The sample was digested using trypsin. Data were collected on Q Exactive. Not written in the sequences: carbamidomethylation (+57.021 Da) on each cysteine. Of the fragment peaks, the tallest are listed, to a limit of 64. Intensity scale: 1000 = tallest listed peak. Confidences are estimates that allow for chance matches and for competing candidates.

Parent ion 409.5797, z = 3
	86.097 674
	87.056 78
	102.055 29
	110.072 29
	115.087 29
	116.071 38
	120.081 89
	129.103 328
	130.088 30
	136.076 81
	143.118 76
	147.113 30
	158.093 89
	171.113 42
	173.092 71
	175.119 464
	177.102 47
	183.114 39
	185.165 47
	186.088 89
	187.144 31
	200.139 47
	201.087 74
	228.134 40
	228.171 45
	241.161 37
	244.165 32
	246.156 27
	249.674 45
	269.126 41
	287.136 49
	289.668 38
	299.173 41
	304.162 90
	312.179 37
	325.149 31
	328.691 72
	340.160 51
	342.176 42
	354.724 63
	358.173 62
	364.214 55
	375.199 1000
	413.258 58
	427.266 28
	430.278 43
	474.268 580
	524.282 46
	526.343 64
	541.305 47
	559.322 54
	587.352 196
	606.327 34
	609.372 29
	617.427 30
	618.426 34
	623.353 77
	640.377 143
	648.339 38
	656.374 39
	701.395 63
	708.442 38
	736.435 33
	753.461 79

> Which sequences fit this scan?
VKGQLNLVAER
Match probability: 98%

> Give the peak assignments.
175.119 y1 +R, 304.162 y2 +E, 375.199 y3 +A, 474.268 y4 +V, 587.352 y5 +L, 701.395 y6 +N, 228.171 b2 +VK, 640.377 b6, 753.461 b7 +L, 158.093 y1-NH3, 287.136 y2-NH3, 358.173 y3-NH3, 623.353 b6-NH3, 312.179 b6-NH3++, 736.435 b7-NH3, 143.118 int VA-CO, 171.113 int VA, 173.092 int AE-CO, 186.088 int GQ, 200.139 int LN-CO, 201.087 int AE, 228.134 int LN, 299.173 int GQL, 427.266 int KGQL, 86.097 imm(L/I), 87.056 imm(N), 102.055 imm(E)

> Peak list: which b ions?
b2, b6 and b7.

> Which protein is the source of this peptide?
GspD (gspD, Q9F1Q1, Burkholderia cepacia), residues 60 to 70; number of other genes with the same peptide: 19.

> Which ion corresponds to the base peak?
For m/z 375.199, the assignment is y3: the last 3 residues (AER), charge 1+.

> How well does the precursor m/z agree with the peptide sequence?
A theoretical m/z of 409.5787 puts the error at +2.4 ppm.